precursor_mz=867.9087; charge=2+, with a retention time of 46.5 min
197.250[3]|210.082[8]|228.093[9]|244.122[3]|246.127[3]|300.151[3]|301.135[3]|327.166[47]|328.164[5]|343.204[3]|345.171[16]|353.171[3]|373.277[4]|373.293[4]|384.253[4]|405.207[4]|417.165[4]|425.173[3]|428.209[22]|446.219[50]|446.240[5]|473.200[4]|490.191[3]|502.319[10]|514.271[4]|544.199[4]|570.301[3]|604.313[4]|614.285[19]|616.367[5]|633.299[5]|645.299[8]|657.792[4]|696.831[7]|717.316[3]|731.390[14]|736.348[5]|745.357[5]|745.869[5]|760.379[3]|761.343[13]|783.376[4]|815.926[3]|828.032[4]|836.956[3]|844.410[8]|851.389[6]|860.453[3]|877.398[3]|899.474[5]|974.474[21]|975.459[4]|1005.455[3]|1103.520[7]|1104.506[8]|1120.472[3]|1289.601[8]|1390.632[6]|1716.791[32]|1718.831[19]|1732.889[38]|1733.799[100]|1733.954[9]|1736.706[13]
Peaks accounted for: b4+ (446.219) | b3-H2O+ (327.166) | b4-H2O+ (428.209) | y8+ (974.474) | b5-H2O+ (614.285) | b3+ (345.171) | y6+ (731.390) | b6+ (761.343) | y4+ (502.319) | b2-H2O+ (228.093) | y10+ (1289.601) | y10++ (645.299) | y9+ (1103.520) | y11+ (1390.632) | y5+ (616.367) | y12-H2O++ (736.348) | y12++ (745.357) | y3+ (373.277)
Proposed peptides:
1) (+57.02)-STVTWENEDNEILK (confidence 0.75)

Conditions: Enzymatic digestion was performed using trypsin.